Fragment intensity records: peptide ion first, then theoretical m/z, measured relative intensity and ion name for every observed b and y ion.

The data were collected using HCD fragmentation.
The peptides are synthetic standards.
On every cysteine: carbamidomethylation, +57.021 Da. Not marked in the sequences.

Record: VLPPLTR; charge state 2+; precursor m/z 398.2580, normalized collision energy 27
```text
  m_z=175.119 | i=1 | label=y1
  m_z=213.160 | i=9 | label=b2
  m_z=243.655 | i=9 | label=y4^2
  m_z=276.167 | i=1 | label=y2
  m_z=292.182 | i=100 | label=y5^2
  m_z=310.213 | i=1 | label=b3
  m_z=348.724 | i=1 | label=y6^2
  m_z=389.251 | i=2 | label=y3
  m_z=486.303 | i=25 | label=y4
  m_z=583.356 | i=56 | label=y5
  m_z=696.440 | i=1 | label=y6
```

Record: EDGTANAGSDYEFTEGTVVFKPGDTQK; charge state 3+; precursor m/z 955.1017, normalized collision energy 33
```text
  m_z=147.113 | i=10 | label=y1
  m_z=245.077 | i=5 | label=b2
  m_z=275.171 | i=5 | label=y2
  m_z=302.098 | i=4 | label=b3
  m_z=376.219 | i=14 | label=y3
  m_z=403.146 | i=4 | label=b4
  m_z=474.183 | i=4 | label=b5
  m_z=559.814 | i=3 | label=y10^2
  m_z=588.226 | i=3 | label=b6
  m_z=645.320 | i=100 | label=y6
  m_z=659.263 | i=4 | label=b7
  m_z=703.370 | i=3 | label=y13^2
  m_z=753.894 | i=5 | label=y14^2
  m_z=773.415 | i=27 | label=y7
  m_z=827.428 | i=6 | label=y15^2
  m_z=891.949 | i=4 | label=y16^2
  m_z=920.484 | i=29 | label=y8
  m_z=973.481 | i=4 | label=y17^2
  m_z=1019.552 | i=27 | label=y9
  m_z=1103.021 | i=7 | label=y20^2
  m_z=1118.620 | i=11 | label=y10
  m_z=1219.668 | i=7 | label=y11
  m_z=1276.690 | i=19 | label=y12
  m_z=1405.732 | i=9 | label=y13
  m_z=1506.780 | i=10 | label=y14
  m_z=1653.848 | i=6 | label=y15
```

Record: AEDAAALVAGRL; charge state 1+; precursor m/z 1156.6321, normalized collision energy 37
```text
  m_z=201.087 | i=10 | label=b2
  m_z=288.203 | i=4 | label=y2
  m_z=316.114 | i=31 | label=b3
  m_z=345.224 | i=8 | label=y3
  m_z=387.151 | i=28 | label=b4
  m_z=416.262 | i=10 | label=y4
  m_z=458.188 | i=48 | label=b5
  m_z=515.330 | i=11 | label=y5
  m_z=529.225 | i=65 | label=b6
  m_z=628.414 | i=5 | label=y6
  m_z=642.309 | i=24 | label=b7
  m_z=699.451 | i=5 | label=y7
  m_z=741.378 | i=8 | label=b8
  m_z=770.488 | i=6 | label=y8
  m_z=841.525 | i=100 | label=y9
  m_z=956.552 | i=19 | label=y10
  m_z=1025.537 | i=8 | label=b11
```

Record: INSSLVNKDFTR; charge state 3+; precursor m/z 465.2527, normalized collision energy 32
```text
  m_z=175.119 | i=18 | label=y1
  m_z=228.134 | i=14 | label=b2
  m_z=276.167 | i=6 | label=y2
  m_z=333.682 | i=3 | label=y5^2
  m_z=390.704 | i=14 | label=y6^2
  m_z=402.198 | i=6 | label=b4
  m_z=423.235 | i=37 | label=y3
  m_z=440.238 | i=21 | label=y7^2
  m_z=496.780 | i=16 | label=y8^2
  m_z=538.262 | i=39 | label=y4
  m_z=540.296 | i=23 | label=y9^2
  m_z=583.812 | i=54 | label=y10^2
  m_z=640.833 | i=59 | label=y11^2
  m_z=666.357 | i=27 | label=y5
  m_z=780.400 | i=100 | label=y6
  m_z=879.468 | i=66 | label=y7
  m_z=992.552 | i=22 | label=y8
  m_z=1079.584 | i=16 | label=y9
```